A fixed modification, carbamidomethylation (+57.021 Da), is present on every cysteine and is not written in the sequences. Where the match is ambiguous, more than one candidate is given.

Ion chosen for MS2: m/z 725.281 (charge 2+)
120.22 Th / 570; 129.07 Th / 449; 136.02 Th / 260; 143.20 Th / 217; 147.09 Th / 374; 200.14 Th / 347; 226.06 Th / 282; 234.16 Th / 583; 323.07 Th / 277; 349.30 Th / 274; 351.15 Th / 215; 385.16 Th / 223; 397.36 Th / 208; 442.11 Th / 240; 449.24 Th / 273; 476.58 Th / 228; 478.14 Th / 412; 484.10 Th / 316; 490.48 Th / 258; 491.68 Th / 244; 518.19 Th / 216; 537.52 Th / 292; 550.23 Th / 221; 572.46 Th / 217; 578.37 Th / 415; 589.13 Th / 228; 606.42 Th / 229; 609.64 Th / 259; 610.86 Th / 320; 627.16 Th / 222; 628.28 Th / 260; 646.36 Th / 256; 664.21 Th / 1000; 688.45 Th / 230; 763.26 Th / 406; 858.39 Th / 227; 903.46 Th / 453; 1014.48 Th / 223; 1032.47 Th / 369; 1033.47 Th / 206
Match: DGFES[+79.9663]AVGEEDSK
Probability correct: 0.99
Alternative assignments: none found
PTMs: phosphorylation on S5
Elemental formula: C56H85N14O29P
Monoisotopic mass: 1448.5344 Da
Share of listed intensity explained: 47%
Bonds covered: 7 of 12
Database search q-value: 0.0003
Neutral mass: 1448.547 Da
Identified fragments:
120.22	immonium F
129.07	y1-18
147.09	y1
234.16	y2
349.30	y3
449.24	b4
478.14	y4
518.19	b5-98
589.13	b6-98 or y5-18
664.21	y6
763.26	y7
903.46	y9-98
1032.47	y10-98
1033.47	y10-98+i

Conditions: Taxon: Saccharomyces cerevisiae. Proteins reduced/alkylated (TCEP, iodoacetamide), digested with LysC then trypsin, C18 desalted, phosphopeptides enriched with Ti(IV)-IMAC (flow-through kept for total protein); label-free LC-MS/MS on Orbitrap Fusion Lumos. Digestion enzyme: trypsin. The mass spectrometer was Orbitrap Fusion Lumos. Fragment tolerance: 0.5 m/z.